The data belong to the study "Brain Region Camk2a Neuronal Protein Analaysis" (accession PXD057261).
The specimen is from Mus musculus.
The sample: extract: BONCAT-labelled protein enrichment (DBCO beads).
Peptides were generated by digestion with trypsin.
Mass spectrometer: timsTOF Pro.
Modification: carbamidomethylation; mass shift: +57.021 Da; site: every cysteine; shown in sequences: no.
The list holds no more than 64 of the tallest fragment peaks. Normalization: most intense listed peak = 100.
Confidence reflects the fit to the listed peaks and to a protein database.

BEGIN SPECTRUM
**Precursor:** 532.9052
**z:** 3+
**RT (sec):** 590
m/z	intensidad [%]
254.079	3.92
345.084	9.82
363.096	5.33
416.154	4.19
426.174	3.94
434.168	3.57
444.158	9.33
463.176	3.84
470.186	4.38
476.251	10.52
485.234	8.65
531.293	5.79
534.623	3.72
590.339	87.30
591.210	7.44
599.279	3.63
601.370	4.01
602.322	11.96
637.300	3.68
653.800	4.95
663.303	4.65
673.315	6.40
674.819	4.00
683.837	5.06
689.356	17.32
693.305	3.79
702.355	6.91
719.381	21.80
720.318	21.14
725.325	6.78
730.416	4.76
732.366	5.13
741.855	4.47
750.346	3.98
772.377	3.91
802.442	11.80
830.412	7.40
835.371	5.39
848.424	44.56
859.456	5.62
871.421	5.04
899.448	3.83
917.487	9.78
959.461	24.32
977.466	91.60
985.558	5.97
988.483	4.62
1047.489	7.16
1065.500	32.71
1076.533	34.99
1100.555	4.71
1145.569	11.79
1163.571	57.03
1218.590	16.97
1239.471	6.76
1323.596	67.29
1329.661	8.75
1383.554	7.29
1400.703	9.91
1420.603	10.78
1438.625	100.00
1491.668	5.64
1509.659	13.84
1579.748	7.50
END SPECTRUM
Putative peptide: SADCSVEEEPW[Trp->Kynurenin]KR
Confidence: fairly confident
Monoisotopic mass: 1595.6886 Da | Intensity explained: 62% | Bond coverage: 9 of 12 | Source protein: Excitatory amino acid transporter 2 (Slc1a2, P43006) | Protein positions: 558-570 | Protein's organism: Mus musculus
Identified fragments: y11 at 1438.625, y7 at 977.466, y4 at 590.339, y10 at 1323.596, y9 at 1163.571, y6 at 848.424, y8 at 1076.533, y7-H2O at 959.461, y5 at 719.381, y12 at 1509.659, y11-H2O at 1420.603, internal DCS-H2O at 345.084, y6-H2O at 830.412, y5-NH3 at 702.355, internal DCS at 363.096